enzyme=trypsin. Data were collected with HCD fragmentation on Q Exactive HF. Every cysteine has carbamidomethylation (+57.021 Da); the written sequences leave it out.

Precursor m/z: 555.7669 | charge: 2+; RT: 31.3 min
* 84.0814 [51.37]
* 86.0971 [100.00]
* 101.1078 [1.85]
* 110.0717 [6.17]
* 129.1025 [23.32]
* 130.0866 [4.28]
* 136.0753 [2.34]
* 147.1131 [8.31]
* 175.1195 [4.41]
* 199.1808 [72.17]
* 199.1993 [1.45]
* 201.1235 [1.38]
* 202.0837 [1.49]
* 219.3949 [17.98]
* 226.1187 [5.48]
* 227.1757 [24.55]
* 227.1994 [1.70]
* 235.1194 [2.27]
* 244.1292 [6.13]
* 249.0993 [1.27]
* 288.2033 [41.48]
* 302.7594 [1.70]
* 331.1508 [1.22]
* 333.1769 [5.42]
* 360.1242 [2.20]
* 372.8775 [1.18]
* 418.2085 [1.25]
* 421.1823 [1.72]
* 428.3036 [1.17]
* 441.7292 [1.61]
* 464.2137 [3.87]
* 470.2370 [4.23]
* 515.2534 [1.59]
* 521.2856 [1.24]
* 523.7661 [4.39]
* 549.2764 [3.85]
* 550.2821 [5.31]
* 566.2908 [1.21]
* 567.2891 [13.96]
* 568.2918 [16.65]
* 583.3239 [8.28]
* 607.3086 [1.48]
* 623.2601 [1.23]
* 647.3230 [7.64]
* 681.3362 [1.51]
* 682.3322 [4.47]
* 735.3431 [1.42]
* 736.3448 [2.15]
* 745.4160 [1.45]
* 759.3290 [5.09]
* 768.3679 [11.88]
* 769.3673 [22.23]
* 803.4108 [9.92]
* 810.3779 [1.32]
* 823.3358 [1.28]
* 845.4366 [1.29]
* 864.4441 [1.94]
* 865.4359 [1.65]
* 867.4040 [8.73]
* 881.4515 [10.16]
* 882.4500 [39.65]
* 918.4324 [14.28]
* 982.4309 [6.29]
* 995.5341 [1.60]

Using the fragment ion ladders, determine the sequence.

Precursor (2+) at m/z 555.7669: neutral mass 1109.519 Da.

y-ion series, C-terminus onward, starting at 19.018 (water plus a proton):
y1 175.1195: +156.1017 = R
y2 288.2033: +113.0838 = L/I
y ion 647.3230: +359.1197 = an unresolved gap
y ion 810.3779: +163.0549 = Y
y ion 867.4040: +57.0261 = G
y ion 982.4309: +115.0269 = a mass that would fit D
Gap between the last y ion and the whole peptide (MH+): 128.10 = K

The b ladder begins at 1.007 (a proton) and is read from the N-terminus:
b2 244.1292: +243.1219 = maybe D + K, or R + S; order not shown
b4 464.2137: +220.0845 = maybe G + Y; order not shown
b ion 823.3358: +359.1221 = an unresolved gap
Whole peptide (MH+, less water) minus the last b ion: 269.18 = maybe L/I + R; order not shown

These singly charged ions give only part of the sequence: K<gap 115.0269>GY<gap 359.1221>LR. L = Leu or Ile.

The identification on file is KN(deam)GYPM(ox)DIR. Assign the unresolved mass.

115.0269 = N(deam) (calculated 115.027)
359.1221 = PM(ox)D (calculated 359.115)
Whole peptide: calculated 1109.518 Da, measured 1109.519.

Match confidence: confident
Fragment assignments:
ion	m/z
imm K-NH3	84.0814
imm L/I	86.0971
a1	101.1078
imm Y	136.0753
y1	175.1195
b2-H2O	226.1187
b2	244.1292
y2	288.2033
internal-PM(ox)D	360.1242
b4	464.2137
parent-CH4SO 2+	523.7661
y5-CH4SO	583.3239
y5	647.3230
b7-CH4SO	759.3290
y7-CH4SO	803.4108
y6	810.3779
b7	823.3358
y7	867.4040
y8-CH4SO	918.4324
y8	982.4309